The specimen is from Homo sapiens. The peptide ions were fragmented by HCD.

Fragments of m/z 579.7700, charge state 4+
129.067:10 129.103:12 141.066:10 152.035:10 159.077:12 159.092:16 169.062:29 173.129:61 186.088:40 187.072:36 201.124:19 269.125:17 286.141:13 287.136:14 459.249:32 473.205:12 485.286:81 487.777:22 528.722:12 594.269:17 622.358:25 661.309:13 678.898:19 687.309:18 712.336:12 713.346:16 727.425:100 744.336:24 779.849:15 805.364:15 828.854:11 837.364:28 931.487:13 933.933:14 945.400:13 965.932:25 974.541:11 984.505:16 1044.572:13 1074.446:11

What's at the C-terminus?
Arginine, symbol R.

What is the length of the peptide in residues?
The peptide is 20 residues long.

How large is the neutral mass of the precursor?
2315.051 Da, obtained as 4 × (m/z − 1.00728).

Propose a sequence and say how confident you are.
1. GQTVSGLDANWLEHM[+15.9949]SDHFR, probability 99%

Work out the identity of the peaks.
159.092 -> W immonium, 169.062 -> b2-NH3+, 186.088 -> b2+, 269.125 -> b3-H2O+, 286.141 -> int. GLD, 287.136 -> b3+, 459.249 -> y3+, 473.205 -> y7++, 528.722 -> y8-H2O++, 594.269 -> y9++, 661.309 -> y5+, 687.309 -> y10++, 712.336 -> y11-CH4SO++, 744.336 -> y11++, 779.849 -> y12++, 805.364 -> y13-CH4SO++, 828.854 -> y13-NH3++, 837.364 -> y13++, 933.933 -> y16-CH4SO++, 945.400 -> y7+, 965.932 -> y16++, 1074.446 -> y8+